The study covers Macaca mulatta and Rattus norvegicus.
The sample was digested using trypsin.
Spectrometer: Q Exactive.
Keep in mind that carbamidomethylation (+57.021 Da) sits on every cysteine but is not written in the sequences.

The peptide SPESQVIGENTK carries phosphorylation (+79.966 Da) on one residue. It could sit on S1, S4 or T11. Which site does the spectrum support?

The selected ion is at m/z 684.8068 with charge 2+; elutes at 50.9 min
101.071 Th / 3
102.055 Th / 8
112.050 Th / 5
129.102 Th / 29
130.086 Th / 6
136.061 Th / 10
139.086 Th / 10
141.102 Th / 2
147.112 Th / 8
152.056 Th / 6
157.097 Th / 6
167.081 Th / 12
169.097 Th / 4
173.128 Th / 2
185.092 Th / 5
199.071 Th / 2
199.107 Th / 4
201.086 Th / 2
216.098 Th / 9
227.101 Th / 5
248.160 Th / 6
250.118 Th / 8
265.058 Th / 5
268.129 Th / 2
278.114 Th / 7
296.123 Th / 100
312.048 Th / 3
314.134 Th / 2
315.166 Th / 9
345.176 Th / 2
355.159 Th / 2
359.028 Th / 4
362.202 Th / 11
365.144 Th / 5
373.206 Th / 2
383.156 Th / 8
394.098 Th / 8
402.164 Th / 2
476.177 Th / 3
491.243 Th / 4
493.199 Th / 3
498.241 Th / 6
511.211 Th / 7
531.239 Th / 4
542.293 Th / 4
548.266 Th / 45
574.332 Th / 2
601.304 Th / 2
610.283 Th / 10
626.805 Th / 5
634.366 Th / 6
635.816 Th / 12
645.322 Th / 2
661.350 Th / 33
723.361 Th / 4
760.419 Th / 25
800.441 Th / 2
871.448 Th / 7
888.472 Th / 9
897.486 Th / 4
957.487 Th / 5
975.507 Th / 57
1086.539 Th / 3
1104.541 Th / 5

On the basis of b2 at 265.058, b3 at 394.098 and y9 at 975.507, the site that fits is S1, not S4. Putting the modification on S1 matches y5 at 548.266, y6 at 661.350 and y9 at 975.507; putting it on T11 does not. The modification is assigned to S1: S(ph)PESQVIGENTK.

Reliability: 0.99
Marked peaks:
101.071  Imm-Q
102.055  Imm-E
129.102  y1-H2O
130.086  y1-NH3
147.112  y1
167.081  b2-H3PO4
199.107  PE-CO internal
216.098  SQ internal
227.101  PE internal
248.160  y2
265.058  b2
296.123  b3-H3PO4
314.134  PES internal
315.166  SQV internal
345.176  y3-NH3
362.202  y3
383.156  b4-H3PO4
394.098  b3
491.243  y4
511.211  b5-H3PO4
531.239  y5-NH3
548.266  y5
601.304  y11++
610.283  b6-H3PO4
635.816  precursor-H3PO4++
661.350  y6
723.361  b7-H3PO4
760.419  y7
871.448  y8-NH3
888.472  y8
975.507  y9
1086.539  y10-H2O
1104.541  y10